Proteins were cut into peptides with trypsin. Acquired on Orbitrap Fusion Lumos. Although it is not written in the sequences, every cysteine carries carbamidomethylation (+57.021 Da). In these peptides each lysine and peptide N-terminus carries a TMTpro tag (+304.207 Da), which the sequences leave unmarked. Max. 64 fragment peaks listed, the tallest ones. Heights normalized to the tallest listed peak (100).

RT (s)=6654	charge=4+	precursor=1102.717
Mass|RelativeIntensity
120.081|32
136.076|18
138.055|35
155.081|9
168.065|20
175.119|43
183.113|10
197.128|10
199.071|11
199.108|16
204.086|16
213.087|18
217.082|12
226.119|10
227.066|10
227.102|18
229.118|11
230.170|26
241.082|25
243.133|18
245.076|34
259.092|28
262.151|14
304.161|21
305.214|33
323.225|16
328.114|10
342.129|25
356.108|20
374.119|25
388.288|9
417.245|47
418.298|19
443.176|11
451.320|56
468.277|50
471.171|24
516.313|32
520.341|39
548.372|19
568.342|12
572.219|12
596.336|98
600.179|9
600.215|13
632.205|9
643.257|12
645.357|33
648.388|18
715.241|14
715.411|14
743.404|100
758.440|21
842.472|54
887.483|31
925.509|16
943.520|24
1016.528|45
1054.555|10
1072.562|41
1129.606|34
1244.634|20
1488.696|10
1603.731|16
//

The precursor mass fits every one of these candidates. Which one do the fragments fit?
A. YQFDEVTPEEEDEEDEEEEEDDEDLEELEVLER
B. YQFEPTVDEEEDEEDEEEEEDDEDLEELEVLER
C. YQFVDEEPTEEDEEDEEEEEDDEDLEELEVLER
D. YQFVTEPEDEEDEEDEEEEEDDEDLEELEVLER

YQFVTEPEDEEDEEDEEEEEDDEDLEELEVLER, option D. b and y ions matched: 15 for A, 15 for B, 16 for C and 18 for D.

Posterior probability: 99%
Annotated peaks: {"immonium F": 120.081, "immonium Y": 136.076, "y1+": 175.119, "internal EP-CO": 199.108, "internal ED-CO": 217.082, "internal ED-H2O": 227.066, "internal EP": 227.102, "internal DL": 229.118, "internal EE-H2O": 241.082, "internal LE": 243.133, "internal ED": 245.076, "internal EE": 259.092, "y2+": 304.161, "whole tag": 305.214, "internal PED": 342.129, "internal EDE-H2O": 356.108, "internal EDE": 374.119, "y3+": 417.245, "b1+": 468.277, "internal EPED": 471.171, "y4+": 516.313, "a2+": 568.342, "b2+": 596.336, "internal PEDEE": 600.215, "y5+": 645.357, "internal PEDEED": 715.241, "a3+": 715.411, "b3+": 743.404, "y6+": 758.440, "b4+": 842.472, "y7+": 887.483, "b5-H2O+": 925.509, "b5+": 943.520, "y8+": 1016.528, "b6-H2O+": 1054.555, "b6+": 1072.562, "y9+": 1129.606, "y10+": 1244.634, "y12+": 1488.696, "y13+": 1603.731}